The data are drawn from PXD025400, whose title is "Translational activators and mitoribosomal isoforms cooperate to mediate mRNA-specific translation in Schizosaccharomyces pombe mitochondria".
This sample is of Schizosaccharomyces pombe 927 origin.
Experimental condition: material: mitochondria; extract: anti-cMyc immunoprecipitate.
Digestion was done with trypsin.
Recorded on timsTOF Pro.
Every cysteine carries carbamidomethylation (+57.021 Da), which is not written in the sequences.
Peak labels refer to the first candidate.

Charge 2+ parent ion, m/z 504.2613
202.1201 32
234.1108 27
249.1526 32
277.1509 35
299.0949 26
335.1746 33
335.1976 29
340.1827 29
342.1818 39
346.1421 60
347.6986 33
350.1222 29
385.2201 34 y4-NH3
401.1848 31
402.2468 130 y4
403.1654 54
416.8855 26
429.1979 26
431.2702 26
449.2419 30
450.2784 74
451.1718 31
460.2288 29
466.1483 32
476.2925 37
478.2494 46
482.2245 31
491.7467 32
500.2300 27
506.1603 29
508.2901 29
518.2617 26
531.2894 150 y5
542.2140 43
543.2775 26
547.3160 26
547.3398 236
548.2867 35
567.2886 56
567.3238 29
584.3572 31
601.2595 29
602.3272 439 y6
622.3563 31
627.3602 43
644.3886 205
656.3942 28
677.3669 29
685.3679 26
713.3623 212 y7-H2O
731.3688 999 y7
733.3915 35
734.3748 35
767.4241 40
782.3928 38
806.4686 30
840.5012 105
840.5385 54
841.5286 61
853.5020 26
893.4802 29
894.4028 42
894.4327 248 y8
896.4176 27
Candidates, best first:
- LYEAEGIGR - 99%
Elemental formula: C44H70N12O15; Calculated mass: 1006.5084 Da; Precursor mass error: -0.3 ppm; Matched intensity: 48%; From protein: Transaldolase (tal1, O42700); Position in protein: 118-126; Observed mass: 1006.508 Da; Order taken from the database: G6-R9